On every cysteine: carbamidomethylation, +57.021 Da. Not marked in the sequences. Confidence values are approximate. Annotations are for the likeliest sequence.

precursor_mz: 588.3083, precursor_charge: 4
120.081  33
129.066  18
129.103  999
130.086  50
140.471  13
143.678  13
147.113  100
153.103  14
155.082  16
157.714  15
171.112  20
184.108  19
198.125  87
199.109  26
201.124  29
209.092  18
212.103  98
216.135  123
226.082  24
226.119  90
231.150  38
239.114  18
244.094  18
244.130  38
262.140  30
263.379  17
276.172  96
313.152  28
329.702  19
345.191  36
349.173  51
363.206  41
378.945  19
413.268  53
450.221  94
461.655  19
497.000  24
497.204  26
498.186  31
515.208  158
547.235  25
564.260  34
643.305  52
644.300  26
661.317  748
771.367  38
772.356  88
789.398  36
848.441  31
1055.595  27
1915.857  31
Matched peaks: y1 +K at 147.113; y2 +D at 262.140; y3 +S at 349.173; y4 +T at 450.221; y5 +N at 564.260; y6 +P at 661.317; b2 +SK at 216.135; b3 +F at 363.206; y1-H2O at 129.103; y1-NH3 at 130.086; y2-H2O at 244.130; y5-NH3 at 547.235; y6-H2O at 643.305; y7-H2O at 771.367; y7-NH3 at 772.356; b2-H2O at 198.125; b2-NH3 at 199.109; b3-H2O at 345.191; internal PN-CO at 184.108; internal PN at 212.103; internal QP at 226.119; internal KF at 276.172; internal PNT at 313.152; internal PNTSD at 515.208; imm(F) at 120.081
Assignment: SKFKDLEDKKVNQQPNTSDK picked at isotope +1
Match confidence: probable
Competing matches: nothing close
PTMs: none; Elemental formula: C100H165N29O36; Intensity explained: 84%; Backbone bonds with an ion: 8 of 19; Protein match: Ubiquitin carboxyl-terminal hydrolase 14 (USP14, P54578); Species: Homo sapiens; Residues the ladder does not order: S1-K2, K4-Q14

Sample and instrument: The biological material was derived from Homo sapiens. Proteins were subjected to digestion with trypsin. The method of fragmentation was HCD.